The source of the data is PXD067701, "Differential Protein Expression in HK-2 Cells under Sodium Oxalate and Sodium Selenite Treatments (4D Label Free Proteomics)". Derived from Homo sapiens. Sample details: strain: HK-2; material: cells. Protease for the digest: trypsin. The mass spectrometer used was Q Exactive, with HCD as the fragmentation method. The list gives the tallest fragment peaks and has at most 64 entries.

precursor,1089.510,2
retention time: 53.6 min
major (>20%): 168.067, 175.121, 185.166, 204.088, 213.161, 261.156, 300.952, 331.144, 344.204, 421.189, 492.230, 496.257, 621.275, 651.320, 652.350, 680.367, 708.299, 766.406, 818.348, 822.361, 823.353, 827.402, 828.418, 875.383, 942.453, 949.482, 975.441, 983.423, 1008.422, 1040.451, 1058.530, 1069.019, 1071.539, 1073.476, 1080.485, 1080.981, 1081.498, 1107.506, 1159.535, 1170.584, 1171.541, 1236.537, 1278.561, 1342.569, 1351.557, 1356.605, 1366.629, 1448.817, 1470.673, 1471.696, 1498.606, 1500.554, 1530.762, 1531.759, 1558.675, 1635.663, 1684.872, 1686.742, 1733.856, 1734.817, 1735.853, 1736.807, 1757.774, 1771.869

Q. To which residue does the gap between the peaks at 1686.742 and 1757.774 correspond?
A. Taking the difference yields 71.032, in agreement with alanine (A), residue mass 71.037.

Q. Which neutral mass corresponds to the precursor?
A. M = (m/z − 1.00728) × 2 = 2177.005 Da.

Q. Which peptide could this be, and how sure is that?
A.
1) VLMAQHFDEVWNSEAC(+57.02)NK (near certain)

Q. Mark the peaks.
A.
mz,ion
1170.58,b10
1080.98,precursor-NH3^2+
1008.42,y8
1498.61,y12
492.23,y4
1635.66,y13
1351.56,y11
680.37,b6
213.16,b2
421.19,y3
708.30,y6
818.35,y13^2+
942.45,b8
261.16,y2
983.42,y16^2+
344.20,b3
621.28,y5
1686.74,b14
1080.49,precursor-H2O^2+
331.14,internal MAQ
1757.77,b15
1470.67,b12
1107.51,y9
185.17,a2
1236.54,y10

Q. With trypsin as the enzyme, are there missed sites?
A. Missed cleavages: none.

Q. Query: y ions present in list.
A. y2, y3, y4, y5, y6, y8, y9, y10, y11, y12, y13 and y16.

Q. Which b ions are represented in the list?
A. b2, b3, b6, b8, b10, b12, b14 and b15.

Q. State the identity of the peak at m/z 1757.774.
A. The identity of the m/z 1757.774 peak is b15: the first 15 residues (VLMAQHFDEVWNSEA), charge 1+.